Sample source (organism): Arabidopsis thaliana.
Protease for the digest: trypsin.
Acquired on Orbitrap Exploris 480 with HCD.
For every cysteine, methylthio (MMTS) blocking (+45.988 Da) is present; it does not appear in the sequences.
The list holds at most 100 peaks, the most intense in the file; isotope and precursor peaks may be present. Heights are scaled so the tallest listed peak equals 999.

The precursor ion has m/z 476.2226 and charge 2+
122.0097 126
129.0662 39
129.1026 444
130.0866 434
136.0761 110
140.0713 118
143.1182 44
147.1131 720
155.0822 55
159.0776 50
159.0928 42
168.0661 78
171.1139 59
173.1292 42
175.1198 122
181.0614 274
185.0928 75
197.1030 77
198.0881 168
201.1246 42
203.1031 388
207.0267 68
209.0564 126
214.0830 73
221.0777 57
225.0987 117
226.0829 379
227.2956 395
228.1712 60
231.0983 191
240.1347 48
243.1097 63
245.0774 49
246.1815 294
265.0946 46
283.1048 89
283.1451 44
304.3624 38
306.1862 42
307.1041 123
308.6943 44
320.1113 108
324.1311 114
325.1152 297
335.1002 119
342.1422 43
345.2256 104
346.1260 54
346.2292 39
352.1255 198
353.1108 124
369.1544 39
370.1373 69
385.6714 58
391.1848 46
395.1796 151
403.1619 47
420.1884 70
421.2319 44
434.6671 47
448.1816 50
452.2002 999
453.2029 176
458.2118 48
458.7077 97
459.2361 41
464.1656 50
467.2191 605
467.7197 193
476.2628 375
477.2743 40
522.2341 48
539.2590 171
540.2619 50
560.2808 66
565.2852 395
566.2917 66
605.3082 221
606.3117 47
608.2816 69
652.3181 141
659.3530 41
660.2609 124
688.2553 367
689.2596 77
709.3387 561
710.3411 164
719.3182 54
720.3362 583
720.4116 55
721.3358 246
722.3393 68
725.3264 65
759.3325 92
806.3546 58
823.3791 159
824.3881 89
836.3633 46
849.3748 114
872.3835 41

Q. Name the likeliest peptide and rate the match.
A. QNGSLGCVK
ID confidence: high, 99%
Lower-ranked matches: none

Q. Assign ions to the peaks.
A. y1-18 at 129.1026; y1-17 at 130.0866; int(LG-28) at 143.1182; y1 at 147.1131; int(LG) at 171.1139; int(SL-28) at 173.1292; int(SL) at 201.1246; int(GC) at 207.0267; b2-18 at 225.0987; b2-17 at 226.0829; y2-18 at 228.1712; b2 at 243.1097; y2 at 246.1815; b3-17 at 283.1048; y5^2 at 283.1451; int(LGC) at 320.1113; b4-18 at 369.1544; b4-17 at 370.1373; y3 at 395.1796; y4 at 452.2002; y4 iso1 at 453.2029; precursor-18^2 at 467.2191; precursor-18^2 iso1 at 467.7197; b6-18 at 539.2590; b6-18 iso1 at 540.2619; y5 at 565.2852; y5 iso1 at 566.2917; y6 at 652.3181; b7-18 at 688.2553; b7-18 iso1 at 689.2596; y7 at 709.3387; y7 iso1 at 710.3411; y8-17 at 806.3546; y8 at 823.3791; y8 iso1 at 824.3881